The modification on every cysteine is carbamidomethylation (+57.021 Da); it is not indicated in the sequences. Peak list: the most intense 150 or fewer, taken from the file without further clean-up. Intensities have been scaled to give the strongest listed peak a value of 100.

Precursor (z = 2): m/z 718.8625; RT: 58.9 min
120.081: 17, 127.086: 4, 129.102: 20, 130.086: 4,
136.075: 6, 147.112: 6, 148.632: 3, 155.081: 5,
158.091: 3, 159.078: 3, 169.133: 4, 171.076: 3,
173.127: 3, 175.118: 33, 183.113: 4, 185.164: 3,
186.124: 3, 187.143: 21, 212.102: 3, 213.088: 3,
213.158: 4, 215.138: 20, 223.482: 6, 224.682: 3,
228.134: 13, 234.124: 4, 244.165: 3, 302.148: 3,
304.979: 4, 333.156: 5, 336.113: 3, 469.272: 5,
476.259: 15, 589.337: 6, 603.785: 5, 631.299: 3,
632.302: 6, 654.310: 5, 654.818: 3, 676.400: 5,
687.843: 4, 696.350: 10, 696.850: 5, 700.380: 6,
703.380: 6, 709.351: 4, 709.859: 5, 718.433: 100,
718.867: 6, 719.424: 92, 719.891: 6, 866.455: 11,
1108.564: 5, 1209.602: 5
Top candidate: LNTNQYNLGPFR 99%
Modifications: none | Molecular formula: C64H97N19O19 | Calculated monoisotopic mass: 1435.7208 Da | Precursor error: -7.2 ppm | Intensity explained: 25% | Cleavages seen: 7 of 11 | Source protein: Folliculin-interacting protein 2 (Fnip2, Q80TD3) | Location: 198-209 | Order not shown by the fragments: L1-N2, N4-Q5, G9-F11
What each peak is: y1 = 175.12 | y4 = 476.26 | y5 = 589.34 | y6 = 703.38 | y7 = 866.46 | y9 = 1108.56 | y10 = 1209.60 | b2 = 228.13 | y1-NH3 = 158.09 | parent-H2O(2+) = 709.86 | parent(2+) = 718.87 | int GPF = 302.15 | imm F = 120.08 | imm Y = 136.08

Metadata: Organism of origin: Mus musculus. Sample details: material: male germ cells; fraction: fraction 5. The enzyme used for digestion was trypsin. Fragmentation: HCD; instrument: Q Exactive HF.